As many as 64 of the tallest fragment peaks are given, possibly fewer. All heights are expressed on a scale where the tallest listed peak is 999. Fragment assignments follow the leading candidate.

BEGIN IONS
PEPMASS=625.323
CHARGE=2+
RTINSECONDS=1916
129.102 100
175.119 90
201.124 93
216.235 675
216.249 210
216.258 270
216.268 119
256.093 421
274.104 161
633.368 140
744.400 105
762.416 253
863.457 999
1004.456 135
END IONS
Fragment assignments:
* 175.12 = y1 +R
* 633.37 = y6
* 762.42 = y7 +E
* 863.46 = y8 +T
* 274.10 = b3 +GTD
* 744.40 = y7-18
* 256.09 = b3-18
Suggested sequence: GTDITEGSSVKR
Estimated confidence: fairly confident
Cleavages seen: 5 of 11 | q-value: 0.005 | Precursor neutral mass: 1248.631 Da

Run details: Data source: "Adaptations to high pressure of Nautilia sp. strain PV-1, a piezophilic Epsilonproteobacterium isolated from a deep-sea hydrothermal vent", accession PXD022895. Origin (species): Nautilia sp. PV-1. Cells lysed in Laemmli buffer with sonication and urea, SDS-PAGE gel bands trypsin-digested, peptides desalted on a precolumn and separated on a 75 µm nano column; label-free spectral counting on Q Exactive HF with nanoelectrospray. Experimental condition: strain: PV-1; material: cells; genome: NZ_CP026530. Enzyme used for proteolysis: trypsin. Instrument used: Q Exactive HF.